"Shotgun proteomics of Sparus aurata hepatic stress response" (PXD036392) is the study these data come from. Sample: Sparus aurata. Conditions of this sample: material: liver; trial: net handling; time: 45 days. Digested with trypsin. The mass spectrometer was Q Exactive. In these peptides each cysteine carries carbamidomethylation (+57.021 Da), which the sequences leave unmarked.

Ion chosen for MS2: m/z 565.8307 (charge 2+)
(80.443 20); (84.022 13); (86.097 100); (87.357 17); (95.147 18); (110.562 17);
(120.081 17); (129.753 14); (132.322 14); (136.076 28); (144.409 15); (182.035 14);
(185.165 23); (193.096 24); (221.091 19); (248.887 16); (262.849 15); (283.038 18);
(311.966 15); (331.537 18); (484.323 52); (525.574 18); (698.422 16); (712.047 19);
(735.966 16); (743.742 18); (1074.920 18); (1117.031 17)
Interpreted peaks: 484.323 y4, 698.422 y6 +VD, 221.091 b2 +GY, 193.096 a2, 86.097 L/I immonium, 136.076 Y immonium
Best hit: GYIVVDPVLR 0.90
Mods: none; Chemical formula: C53H87N13O14; Mass error: -2.4 ppm; Intensity explained: 39%; Backbone bonds with an ion: 3 of 9; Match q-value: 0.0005; Taxon: Sparus aurata; Order taken from the database: G1-Y2, I3-V4, V5-D6, P7-R10